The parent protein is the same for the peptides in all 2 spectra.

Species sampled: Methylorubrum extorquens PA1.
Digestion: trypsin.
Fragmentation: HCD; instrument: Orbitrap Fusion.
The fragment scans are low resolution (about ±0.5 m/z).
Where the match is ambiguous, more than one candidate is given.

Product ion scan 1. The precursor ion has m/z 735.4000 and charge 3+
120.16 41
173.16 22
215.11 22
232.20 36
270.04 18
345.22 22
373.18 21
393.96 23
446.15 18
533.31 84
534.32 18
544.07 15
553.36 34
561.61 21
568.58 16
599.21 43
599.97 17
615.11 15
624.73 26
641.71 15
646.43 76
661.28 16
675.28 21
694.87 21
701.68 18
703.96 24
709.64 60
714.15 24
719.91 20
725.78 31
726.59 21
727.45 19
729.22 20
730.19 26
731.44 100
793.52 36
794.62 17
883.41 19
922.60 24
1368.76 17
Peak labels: 120.16 immonium F, 173.16 y3 2+, 215.11 y2-NH3, 232.20 y2, 345.22 y3, 533.31 y5, 534.32 y5 isotope, 553.36 b6, 641.71 b13 2+, 646.43 y6, 793.52 y7, 794.62 y7 isotope, 922.60 y8
Suggested sequence: IGVLVALESEGDVEFLSTLGR
Confidence: 0.99

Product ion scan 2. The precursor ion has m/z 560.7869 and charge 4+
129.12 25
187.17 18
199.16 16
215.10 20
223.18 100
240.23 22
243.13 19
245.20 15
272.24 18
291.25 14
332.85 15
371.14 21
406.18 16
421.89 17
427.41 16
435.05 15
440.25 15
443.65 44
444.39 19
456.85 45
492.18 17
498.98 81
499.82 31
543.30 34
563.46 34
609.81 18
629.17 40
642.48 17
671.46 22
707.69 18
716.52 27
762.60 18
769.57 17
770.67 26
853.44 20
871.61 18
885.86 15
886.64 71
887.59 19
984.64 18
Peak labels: 223.18 a2, 291.25 y3, 498.98 y9-H2O 2+, 543.30 y5, 563.46 y10-H2O 2+, 629.17 y11 2+, 642.48 y6, 671.46 b5, 770.67 b6, 871.61 b7, 886.64 y8, 887.59 y8 isotope, 984.64 b8
Suggested sequence: SYYKEVTLLEQPFVHDGSK
Confidence: 0.99

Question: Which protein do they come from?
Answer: Elongation factor Ts (tsf, A9W4G4).

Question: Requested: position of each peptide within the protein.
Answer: IGVLVALESEGDVEFLSTLGR (167-187), SYYKEVTLLEQPFVHDGSK (240-258).

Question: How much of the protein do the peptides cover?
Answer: covered=40; length=306 residues; coverage=13%